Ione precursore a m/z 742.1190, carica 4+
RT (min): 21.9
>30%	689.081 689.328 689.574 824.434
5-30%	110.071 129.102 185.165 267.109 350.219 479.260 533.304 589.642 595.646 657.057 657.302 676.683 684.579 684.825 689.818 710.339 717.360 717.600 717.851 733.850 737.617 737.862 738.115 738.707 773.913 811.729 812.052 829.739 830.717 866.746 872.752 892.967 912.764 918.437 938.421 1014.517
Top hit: VIHEGTDADGWHTLTVRAEAGTDTREK (highly likely)
Formula: C125H197N39O45; Calculated monoisotopic mass: 2964.4326 Da; Bond coverage: 10 of 26; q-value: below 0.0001; From protein: ABC transporter related (Amuc_0003, B2UL61); Location: 252-278; Measured neutral mass: 2964.447 Da
Interpreted peaks: 110.071 Imm-H | 129.102 y(1)-H2O | 185.165 a(2) | 267.109 internal HE | 350.219 b(3) | 479.260 b(4) | 533.304 y(4) | 595.646 y(16)³⁺ | 676.683 y(18)³⁺ | 689.081 y(25)⁴⁺ | 689.328 y(25)⁴⁺ M+1 | 689.574 y(25)⁴⁺ M+2 | 717.360 y(13)²⁺ | 737.617 parent-H2O⁴⁺ | 737.862 parent-NH3⁴⁺ | 738.115 parent-NH3⁴⁺ M+1 | 738.707 y(20)³⁺ | 773.913 y(14)²⁺ | 811.729 b(23)³⁺ | 824.434 y(15)²⁺ | 829.739 y(23)³⁺ | 872.752 y(24)³⁺ | 892.967 y(16)²⁺ | 918.437 y(25)³⁺ | 938.421 b(9) | 1014.517 y(18)²⁺

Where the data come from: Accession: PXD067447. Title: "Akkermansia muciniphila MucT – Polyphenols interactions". The sample analysed here came from Akkermansia muciniphila ATCC BAA-835. Sample conditions: strain: MucT (ATCC BAA-835); material: cells; medium: basal medium; treatment: vehicle control; time: 12 h. Enzyme used for proteolysis: trypsin. Data were collected with HCD fragmentation on Orbitrap Exploris 480.